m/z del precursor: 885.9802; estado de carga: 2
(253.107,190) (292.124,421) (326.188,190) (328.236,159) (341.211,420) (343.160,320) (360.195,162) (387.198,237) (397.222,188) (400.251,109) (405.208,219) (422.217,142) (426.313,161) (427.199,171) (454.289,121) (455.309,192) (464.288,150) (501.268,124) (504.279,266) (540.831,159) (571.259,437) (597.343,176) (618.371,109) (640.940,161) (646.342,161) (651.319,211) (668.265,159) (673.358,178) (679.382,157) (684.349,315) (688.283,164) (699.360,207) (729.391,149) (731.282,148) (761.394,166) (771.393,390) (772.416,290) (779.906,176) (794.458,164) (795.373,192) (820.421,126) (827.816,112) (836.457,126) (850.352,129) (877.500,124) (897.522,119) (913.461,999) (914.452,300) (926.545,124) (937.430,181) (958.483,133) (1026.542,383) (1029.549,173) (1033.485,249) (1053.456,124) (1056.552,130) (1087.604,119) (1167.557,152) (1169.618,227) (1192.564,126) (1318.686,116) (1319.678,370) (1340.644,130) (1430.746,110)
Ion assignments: 913.461 = y8, 571.259 = y5, 771.393 = y13-NH3(2+), 1026.542 = y9, 684.349 = y6, 795.373 = y7-NH3, 779.906 = y13(2+), 422.217 = int. INHG, 836.457 = y14(2+), 1087.604 = b9, 1430.746 = y12
Match: VLQLYQITQINHGLM - 0.99
Modified residues: none | Share of listed intensity explained: 26% | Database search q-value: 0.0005 | Protein's organism: Homo sapiens | Peptide ends: one end was not made by the enzyme | Residues whose order the peaks leave open: L4-Q6, T8-Q9, N11-M15

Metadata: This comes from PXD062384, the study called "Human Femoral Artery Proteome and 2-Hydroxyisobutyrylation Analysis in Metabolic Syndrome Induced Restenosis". The biological source of the sample is Homo sapiens. Digestion protease: trypsin. For these measurements the instrument was timsTOF Pro. These are deconvoluted peaks, so an ion of higher charge, the precursor included, can appear at its 1+ m/z.